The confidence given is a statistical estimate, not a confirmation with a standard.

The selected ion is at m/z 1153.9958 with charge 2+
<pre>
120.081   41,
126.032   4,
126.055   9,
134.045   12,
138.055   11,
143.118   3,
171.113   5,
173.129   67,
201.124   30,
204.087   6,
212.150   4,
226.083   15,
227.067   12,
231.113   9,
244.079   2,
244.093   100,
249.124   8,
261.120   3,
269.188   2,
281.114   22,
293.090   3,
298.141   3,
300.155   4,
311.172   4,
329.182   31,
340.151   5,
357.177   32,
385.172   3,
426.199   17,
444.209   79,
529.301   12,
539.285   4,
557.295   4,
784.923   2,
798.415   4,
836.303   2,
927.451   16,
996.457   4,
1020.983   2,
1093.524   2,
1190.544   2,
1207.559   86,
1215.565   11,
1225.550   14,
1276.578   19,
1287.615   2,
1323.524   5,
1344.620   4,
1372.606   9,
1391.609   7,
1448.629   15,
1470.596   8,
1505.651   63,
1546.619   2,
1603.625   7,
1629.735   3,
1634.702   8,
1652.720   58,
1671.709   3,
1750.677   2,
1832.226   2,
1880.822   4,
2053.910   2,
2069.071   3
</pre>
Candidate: SIQDIFGGDS[Phospho]PRGESTGLEFD
P(correct): 0.99
Other possibilities: -
Mass error: +1.3 ppm
Matched intensity: 78%
Bonds covered: 9 of 20
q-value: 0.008
Protein: Uncharacterized protein (A0A913WWE5)
Cleavage: one end was not made by the enzyme
Marked peaks: imm(F) = 120.081; y(1) = 134.045; int GL-CO = 143.118; int GL = 171.113; a(2) = 173.129; b(2) = 201.124; int QD = 244.093; y(2) = 281.114; int GLE = 300.155; b(3)-H2O = 311.172; b(3) = 329.182; int IQD = 357.177; b(4)-H2O = 426.199; b(4) = 444.209; a(5) = 529.301; b(5)-H2O = 539.285; b(5) = 557.295; y(11)-NH3 = 1190.544; y(11) = 1207.559; y(12)-H3PO4 = 1276.578; y(13)-H3PO4 = 1391.609; y(14)-H3PO4 = 1448.629; y(15)-H3PO4 = 1505.651; y(14) = 1546.619; y(15) = 1603.625; y(16)-H3PO4 = 1652.720; b(18)-NH3 = 1880.822

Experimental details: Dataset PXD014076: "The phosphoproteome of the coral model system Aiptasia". Origin (species): Exaiptasia diaphana. Sample conditions: material: whole anemones; extract: TiO2 phosphopeptide enrichment after high pH fractionation. Enzyme used for proteolysis: trypsin. Note that fragments of known charge are reported as if singly charged.